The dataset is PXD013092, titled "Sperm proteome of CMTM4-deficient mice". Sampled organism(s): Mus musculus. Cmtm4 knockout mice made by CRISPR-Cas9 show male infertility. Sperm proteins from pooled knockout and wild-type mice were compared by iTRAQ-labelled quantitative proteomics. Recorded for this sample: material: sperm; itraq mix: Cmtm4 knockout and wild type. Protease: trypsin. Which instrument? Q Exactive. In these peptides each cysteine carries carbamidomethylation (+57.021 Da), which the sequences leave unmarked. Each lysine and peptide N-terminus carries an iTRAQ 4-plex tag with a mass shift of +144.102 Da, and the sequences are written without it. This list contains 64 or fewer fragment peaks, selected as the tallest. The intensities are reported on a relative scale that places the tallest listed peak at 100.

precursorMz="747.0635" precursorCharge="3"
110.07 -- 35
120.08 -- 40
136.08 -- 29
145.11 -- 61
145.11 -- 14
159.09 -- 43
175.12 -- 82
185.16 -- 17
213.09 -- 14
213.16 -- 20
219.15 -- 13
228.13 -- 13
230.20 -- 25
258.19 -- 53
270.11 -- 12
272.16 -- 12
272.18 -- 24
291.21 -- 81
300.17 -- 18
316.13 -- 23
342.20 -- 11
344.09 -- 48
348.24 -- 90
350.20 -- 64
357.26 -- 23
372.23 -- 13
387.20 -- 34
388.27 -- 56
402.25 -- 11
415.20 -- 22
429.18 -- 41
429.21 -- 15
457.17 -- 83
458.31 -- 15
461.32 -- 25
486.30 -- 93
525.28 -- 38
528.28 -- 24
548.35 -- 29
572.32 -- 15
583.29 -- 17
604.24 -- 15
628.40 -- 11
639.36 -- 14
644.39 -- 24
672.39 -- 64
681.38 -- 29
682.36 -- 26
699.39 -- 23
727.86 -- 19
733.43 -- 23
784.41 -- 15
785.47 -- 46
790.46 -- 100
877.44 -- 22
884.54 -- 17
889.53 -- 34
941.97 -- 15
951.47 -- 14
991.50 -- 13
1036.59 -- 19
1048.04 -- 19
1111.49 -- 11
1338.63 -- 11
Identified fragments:
| m/z | ion |
|---|---|
| 175.12 | y1 |
| 387.20 | y3 |
| 699.39 | y6 |
| 350.20 | y6²⁺ |
| 727.86 | y13²⁺ |
| 784.41 | y14²⁺ |
| 877.44 | y15²⁺ |
| 941.97 | y16²⁺ |
| 991.50 | y17²⁺ |
| 258.19 | b1 |
| 357.26 | b2 |
| 486.30 | b3 |
| 672.39 | b4 |
| 785.47 | b5 |
| 884.54 | b6 |
| 583.29 | y5-NH3 |
| 681.38 | y6-H2O |
| 682.36 | y6-NH3 |
| 951.47 | y9-NH3 |
| 1111.49 | y10-NH3 |
| 1338.63 | y12-NH3 |
| 230.20 | a1 |
| 458.31 | a3 |
| 644.39 | a4 |
| 270.11 | GPD internal |
| 415.20 | VEW internal |
| 429.21 | EWI internal |
| 525.28 | PDVGR internal |
| 528.28 | VEWI internal |
| 159.09 | immonium W |
| 145.11 | tag ion |
Top hit: LVEWIVVQCGPDVGRPDR [99%]
Precursor error: -0.6 ppm
Explained intensity: 49%
Backbone bonds with an ion: 9 of 17
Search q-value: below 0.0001
Protein match: Transgelin (Tagln, P37804)
Residues: 30-47
Species: Mus musculus
Order taken from the database: V7-D12, V13-R15, P16-D17